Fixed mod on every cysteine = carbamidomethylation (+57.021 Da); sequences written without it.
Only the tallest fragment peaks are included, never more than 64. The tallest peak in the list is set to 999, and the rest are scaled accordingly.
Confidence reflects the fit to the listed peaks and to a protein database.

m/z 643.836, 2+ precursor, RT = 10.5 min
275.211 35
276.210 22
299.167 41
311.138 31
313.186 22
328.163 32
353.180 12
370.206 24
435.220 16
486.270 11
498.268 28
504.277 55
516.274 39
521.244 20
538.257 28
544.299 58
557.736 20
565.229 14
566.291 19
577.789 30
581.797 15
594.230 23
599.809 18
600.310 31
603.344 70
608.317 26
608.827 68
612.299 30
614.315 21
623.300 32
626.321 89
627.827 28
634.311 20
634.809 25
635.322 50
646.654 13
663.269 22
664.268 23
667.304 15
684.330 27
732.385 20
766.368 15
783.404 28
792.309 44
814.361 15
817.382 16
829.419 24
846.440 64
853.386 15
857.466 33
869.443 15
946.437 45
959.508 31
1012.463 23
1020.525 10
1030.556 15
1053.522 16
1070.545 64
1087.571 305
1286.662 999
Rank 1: AQGALNEVNDKK (prob. 0.99)
Chemical formula: C53H91N17O20 | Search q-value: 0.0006 | Protein: TonB-linked outer membrane protein, SusC/RagA family (SAMN05444388_10450, A0A1M5M556) | Peptide ends: one end was not made by the enzyme | Stretches of unproven order: N9-D10
Matched peaks:
275.211 35 y2
276.210 22 ?
299.167 41 ?
311.138 31 b4-NH3
313.186 22 ?
328.163 32 b4
353.180 12 ?
370.206 24 int QGAL
435.220 16 ?
486.270 11 y4-H2O
498.268 28 ?
504.277 55 y4
516.274 39 ?
521.244 20 ?
538.257 28 b6-NH3
544.299 58 y10 2+
557.736 20 ?
565.229 14 ?
566.291 19 ?
577.789 30 ?
581.797 15 ?
594.230 23 ?
599.809 18 y11-NH3 2+
600.310 31 ?
603.344 70 y5
608.317 26 y11 2+
608.827 68 ?
612.299 30 ?
614.315 21 ?
623.300 32 ?
626.321 89 ?
627.827 28 ?
634.311 20 ?
634.809 25 ?
635.322 50 parent-NH3 2+
646.654 13 ?
663.269 22 ?
664.268 23 ?
667.304 15 b7-NH3
684.330 27 b7
732.385 20 y6
766.368 15 b8-NH3
783.404 28 b8
792.309 44 ?
814.361 15 ?
817.382 16 ?
829.419 24 y7-NH3
846.440 64 y7
853.386 15 ?
857.466 33 ?
869.443 15 ?
946.437 45 ?
959.508 31 y8
1012.463 23 b10
1020.525 10 ?
1030.556 15 y9
1053.522 16 ?
1070.545 64 y10-NH3
1087.571 305 y10
1286.662 999 parent

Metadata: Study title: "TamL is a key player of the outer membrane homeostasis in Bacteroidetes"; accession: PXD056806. The sample was obtained from Flavobacterium johnsoniae. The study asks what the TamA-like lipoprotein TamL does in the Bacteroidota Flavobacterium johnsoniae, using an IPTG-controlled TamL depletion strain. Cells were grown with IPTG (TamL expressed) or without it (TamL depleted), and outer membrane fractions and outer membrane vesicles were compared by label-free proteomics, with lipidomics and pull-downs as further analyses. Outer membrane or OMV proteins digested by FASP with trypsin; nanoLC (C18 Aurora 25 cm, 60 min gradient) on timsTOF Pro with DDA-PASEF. The sample: medium: CYE medium. The proteins were cleaved with trypsin. Data acquired on timsTOF Pro.